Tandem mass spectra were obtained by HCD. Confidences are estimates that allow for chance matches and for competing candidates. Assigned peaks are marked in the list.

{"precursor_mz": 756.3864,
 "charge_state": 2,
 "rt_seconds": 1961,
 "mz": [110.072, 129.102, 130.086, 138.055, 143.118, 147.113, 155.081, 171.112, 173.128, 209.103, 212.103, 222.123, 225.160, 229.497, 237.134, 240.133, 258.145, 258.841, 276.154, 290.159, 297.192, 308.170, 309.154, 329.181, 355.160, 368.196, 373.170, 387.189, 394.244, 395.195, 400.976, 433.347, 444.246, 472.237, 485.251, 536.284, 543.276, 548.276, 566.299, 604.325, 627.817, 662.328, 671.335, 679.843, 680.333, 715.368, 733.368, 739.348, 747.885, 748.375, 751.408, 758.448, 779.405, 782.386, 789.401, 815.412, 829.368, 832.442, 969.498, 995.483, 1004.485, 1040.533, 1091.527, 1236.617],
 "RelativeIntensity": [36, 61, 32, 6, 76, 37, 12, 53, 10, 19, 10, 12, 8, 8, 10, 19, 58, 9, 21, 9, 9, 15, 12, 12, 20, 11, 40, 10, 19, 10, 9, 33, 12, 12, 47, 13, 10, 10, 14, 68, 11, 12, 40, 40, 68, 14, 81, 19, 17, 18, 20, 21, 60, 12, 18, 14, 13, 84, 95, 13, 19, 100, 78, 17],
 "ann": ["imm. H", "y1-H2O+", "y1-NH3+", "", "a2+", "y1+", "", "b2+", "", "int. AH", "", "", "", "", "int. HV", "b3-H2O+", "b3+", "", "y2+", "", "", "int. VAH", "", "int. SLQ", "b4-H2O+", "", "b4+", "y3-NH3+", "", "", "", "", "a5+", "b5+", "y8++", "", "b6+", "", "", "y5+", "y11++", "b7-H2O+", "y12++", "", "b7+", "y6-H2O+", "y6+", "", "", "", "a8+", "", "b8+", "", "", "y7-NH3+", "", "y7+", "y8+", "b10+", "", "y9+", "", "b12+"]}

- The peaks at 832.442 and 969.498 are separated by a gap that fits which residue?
  The gap equals 137.056 and corresponds to histidine (H), which has a residue mass of 137.059.

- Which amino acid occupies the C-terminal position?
  K, lysine.

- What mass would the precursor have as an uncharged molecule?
  Subtract 1.00728 from the m/z and multiply the result by 2: 1510.758 Da.

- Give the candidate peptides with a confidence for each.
  GLSDVAHVESLQEK [0.99]

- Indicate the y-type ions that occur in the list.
  y1, y2, y5, y6, y7, y8, y9, y11 and y12.

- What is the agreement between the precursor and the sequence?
  Error -3.0 ppm vs. calculated m/z 756.3886.

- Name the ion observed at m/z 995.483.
  The peak at m/z 995.483 is the ion b10+, which here means the first 10 residues (GLSDVAHVES), charge 1+.

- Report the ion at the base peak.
  m/z 1040.533 represents y9+, namely the last 9 residues (AHVESLQEK), charge 1+.